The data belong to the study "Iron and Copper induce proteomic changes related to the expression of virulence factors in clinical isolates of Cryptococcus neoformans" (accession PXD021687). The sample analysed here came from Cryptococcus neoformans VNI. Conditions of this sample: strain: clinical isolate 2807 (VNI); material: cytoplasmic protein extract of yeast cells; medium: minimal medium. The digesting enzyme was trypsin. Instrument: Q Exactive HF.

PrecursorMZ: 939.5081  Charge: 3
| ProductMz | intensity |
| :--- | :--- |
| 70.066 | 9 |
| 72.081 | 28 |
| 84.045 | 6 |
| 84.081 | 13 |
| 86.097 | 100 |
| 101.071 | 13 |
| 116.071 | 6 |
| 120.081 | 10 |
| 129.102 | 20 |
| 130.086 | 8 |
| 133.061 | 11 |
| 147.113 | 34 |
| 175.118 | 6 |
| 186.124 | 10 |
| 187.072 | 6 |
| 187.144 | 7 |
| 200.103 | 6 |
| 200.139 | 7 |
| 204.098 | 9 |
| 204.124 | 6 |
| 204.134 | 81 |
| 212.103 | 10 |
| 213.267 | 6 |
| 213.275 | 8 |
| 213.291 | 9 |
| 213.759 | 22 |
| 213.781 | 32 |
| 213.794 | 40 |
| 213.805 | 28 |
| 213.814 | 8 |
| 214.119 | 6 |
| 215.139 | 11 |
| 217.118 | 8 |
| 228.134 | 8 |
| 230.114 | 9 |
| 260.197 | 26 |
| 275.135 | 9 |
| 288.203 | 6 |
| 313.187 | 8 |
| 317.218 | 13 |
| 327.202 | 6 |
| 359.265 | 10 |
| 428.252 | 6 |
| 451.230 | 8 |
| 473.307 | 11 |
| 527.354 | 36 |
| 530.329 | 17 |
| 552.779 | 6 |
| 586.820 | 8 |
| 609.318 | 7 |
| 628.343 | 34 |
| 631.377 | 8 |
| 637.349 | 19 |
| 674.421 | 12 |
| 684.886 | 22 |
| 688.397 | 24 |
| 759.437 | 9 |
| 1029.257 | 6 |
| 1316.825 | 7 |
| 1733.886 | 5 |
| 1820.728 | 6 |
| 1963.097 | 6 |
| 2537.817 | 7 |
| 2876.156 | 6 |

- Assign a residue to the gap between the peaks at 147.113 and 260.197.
  A difference of 113.084 is observed; it matches leucine or isoleucine (L/I), residue mass 113.084.

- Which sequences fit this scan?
  AIEHPIAQIAQTIVNIC[+57.0215]ANAGTGNVLK - very strong

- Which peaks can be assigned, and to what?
  70.066 = Imm-P; 72.081 = Imm-V; 84.045 = Imm-E-H2O; 84.081 = Imm-K-NH3; 86.097 = Imm-L/I; 101.071 = Imm-Q; 129.102 = y1-H2O; 130.086 = y1-NH3; 147.113 = y1; 186.124 = internal-VN-CO; 187.144 = internal-TI-CO; 200.103 = internal-AQ; 200.139 = internal-NI-CO; 212.103 = internal-QT-H2O; 214.119 = internal-VN; 215.139 = internal-TI; 228.134 = internal-NI; 230.114 = internal-QT; 260.197 = y2; 313.187 = internal-IAQ; 327.202 = internal-IVN; 359.265 = y3; 428.252 = internal-TIVN; 451.230 = b4; 473.307 = y4; 530.329 = y5; 552.779 = y11++; 586.820 = b11++; 609.318 = y12++; 628.343 = b12-H2O++; 631.377 = y6; 637.349 = b12++; 684.886 = b13-H2O++; 688.397 = y7; 759.437 = y8